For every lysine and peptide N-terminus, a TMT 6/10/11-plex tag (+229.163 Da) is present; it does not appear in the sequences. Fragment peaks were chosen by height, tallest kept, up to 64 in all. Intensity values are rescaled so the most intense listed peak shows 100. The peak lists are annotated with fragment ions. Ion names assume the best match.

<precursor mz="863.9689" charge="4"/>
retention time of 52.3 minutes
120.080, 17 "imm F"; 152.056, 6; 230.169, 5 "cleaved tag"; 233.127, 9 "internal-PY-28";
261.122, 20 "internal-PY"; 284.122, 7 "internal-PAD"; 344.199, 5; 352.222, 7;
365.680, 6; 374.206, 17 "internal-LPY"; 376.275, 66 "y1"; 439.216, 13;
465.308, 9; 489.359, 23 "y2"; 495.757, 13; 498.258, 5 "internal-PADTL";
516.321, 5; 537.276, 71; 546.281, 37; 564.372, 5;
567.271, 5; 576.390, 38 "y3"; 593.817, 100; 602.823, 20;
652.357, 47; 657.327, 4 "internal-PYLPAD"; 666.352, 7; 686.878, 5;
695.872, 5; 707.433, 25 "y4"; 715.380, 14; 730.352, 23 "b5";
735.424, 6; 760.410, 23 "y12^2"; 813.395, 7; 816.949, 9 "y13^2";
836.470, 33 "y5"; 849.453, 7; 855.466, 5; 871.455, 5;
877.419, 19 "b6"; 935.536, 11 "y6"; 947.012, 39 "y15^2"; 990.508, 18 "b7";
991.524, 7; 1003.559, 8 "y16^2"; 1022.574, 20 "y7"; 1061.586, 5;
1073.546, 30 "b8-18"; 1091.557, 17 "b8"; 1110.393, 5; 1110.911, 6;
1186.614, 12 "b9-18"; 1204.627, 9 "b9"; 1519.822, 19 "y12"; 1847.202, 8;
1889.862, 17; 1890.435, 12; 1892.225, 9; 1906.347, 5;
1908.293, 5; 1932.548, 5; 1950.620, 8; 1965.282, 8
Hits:
#1 DAANEFLTIVSGLPYLPADTLSVEMSIK | good
Theoretical neutral mass: 3451.8566 Da
Explained intensity: 51%
Cleavages seen: 16 of 27
Observed mass: 3451.846 Da
Order taken from the database: D1-E5, V10-G12, P14-Y15, P17-L21

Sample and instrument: Digestion: trypsin. The fragments were produced by HCD.